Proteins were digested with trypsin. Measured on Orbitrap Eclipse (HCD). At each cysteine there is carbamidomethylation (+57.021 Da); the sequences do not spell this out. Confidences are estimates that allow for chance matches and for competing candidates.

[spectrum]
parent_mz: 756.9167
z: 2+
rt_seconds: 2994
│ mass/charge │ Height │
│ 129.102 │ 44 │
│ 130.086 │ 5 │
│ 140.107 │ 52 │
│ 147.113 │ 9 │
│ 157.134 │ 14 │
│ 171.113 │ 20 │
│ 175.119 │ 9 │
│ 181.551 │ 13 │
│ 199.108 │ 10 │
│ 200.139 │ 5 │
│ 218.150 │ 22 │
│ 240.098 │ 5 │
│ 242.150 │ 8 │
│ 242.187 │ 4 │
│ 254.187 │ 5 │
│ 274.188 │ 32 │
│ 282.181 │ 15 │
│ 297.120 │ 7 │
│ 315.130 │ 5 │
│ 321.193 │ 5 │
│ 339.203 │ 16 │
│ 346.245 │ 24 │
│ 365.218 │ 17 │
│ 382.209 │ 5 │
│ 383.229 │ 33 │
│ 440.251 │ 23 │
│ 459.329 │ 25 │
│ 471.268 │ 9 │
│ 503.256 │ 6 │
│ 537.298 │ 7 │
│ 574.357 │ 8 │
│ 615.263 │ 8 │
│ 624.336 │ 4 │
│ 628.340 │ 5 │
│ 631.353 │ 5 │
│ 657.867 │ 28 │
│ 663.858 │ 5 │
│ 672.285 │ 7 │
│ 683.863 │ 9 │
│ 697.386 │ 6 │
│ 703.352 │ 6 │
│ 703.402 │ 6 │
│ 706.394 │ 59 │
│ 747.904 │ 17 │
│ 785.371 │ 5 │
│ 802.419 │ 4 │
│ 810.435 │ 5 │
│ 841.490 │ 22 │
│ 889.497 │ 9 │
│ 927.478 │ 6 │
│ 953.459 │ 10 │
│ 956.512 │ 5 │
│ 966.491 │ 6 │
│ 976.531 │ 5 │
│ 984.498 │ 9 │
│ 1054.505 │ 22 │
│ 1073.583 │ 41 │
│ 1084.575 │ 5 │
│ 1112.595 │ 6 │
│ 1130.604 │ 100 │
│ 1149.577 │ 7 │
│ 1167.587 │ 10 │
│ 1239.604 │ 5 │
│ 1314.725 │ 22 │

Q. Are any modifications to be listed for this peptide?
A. Yes, it has propionylation on K3.

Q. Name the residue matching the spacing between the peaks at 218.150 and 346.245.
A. Difference 128.095, in line with lysine (K) (residue mass 128.095).

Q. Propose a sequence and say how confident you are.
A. {"TPK[+56.0262]GPSSVEDIKAK": "very likely, 90%"}

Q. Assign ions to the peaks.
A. {"147.11": "y1", "218.15": "y2", "346.25": "y3", "459.33": "y4", "574.36": "y5", "703.40": "y6", "889.50": "y8", "976.53": "y9", "1073.58": "y10", "1130.60": "y11", "1314.73": "y12", "657.87": "y12 2+", "706.39": "y13 2+", "199.11": "b2", "383.23": "b3", "440.25": "b4", "537.30": "b5", "624.34": "b6", "810.44": "b8", "1054.51": "b10", "1167.59": "b11", "683.86": "b13 2+", "129.10": "y1-H2O", "130.09": "y1-NH3", "200.14": "y2-H2O", "1112.60": "y11-H2O", "697.39": "y13-H2O 2+", "365.22": "b3-H2O", "1149.58": "b11-H2O", "171.11": "a2", "242.15": "int(K[+56.0262]G)", "242.19": "int(IK)", "254.19": "int(PK[+56.0262]-CO)", "282.18": "int(PK[+56.0262])", "339.20": "int(PK[+56.0262]G)", "615.26": "int(PSSVED)"}

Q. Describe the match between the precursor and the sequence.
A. The m/z should be 756.9170 in theory, so the error is -0.4 ppm.

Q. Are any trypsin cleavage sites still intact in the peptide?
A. Yes, 1; the enzyme did not cut after K12.

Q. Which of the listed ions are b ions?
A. b2, b3, b4, b5, b6, b8, b10, b11 and b13.